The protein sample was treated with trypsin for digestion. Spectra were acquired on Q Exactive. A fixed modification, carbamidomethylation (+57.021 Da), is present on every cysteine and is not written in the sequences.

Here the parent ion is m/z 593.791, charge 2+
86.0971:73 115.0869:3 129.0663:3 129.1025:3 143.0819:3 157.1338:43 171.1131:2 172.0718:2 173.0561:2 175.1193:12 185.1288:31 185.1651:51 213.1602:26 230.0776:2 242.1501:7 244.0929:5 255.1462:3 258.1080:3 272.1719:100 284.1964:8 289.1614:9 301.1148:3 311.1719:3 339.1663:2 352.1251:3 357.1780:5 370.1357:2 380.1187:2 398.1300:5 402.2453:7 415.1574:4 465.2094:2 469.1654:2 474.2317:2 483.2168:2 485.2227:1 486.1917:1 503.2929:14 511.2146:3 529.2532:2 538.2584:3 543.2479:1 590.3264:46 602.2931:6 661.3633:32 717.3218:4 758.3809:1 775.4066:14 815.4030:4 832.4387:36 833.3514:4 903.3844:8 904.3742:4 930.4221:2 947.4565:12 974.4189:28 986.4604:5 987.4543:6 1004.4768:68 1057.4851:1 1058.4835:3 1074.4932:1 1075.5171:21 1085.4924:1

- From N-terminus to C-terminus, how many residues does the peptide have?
  The peptide is 11 residues long.

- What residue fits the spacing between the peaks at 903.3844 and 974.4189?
  The residue mass of alanine (A) is 71.0371, which matches the gap of 71.0345.

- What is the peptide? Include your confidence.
  LVAADDQSDPR, almost certain

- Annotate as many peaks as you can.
  L/I immonium	86.10
internal AA-CO	115.09
internal AA	143.08
internal VA	171.11
y1	175.12
a2	185.17
b2	213.16
internal VAA	242.15
internal DQ	244.09
y2-NH3	255.15
internal AAD	258.11
y2	272.17
b3	284.20
internal VAAD	357.18
y4	474.23
y5	602.29
y6	717.32
y8	903.38
y9	974.42

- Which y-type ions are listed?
  y1, y2, y4, y5, y6, y8 and y9.

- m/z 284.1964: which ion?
  That's b3 at m/z 284.1964, in other words the first 3 residues (LVA), charge 1+.

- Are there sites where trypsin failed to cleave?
  None were missed.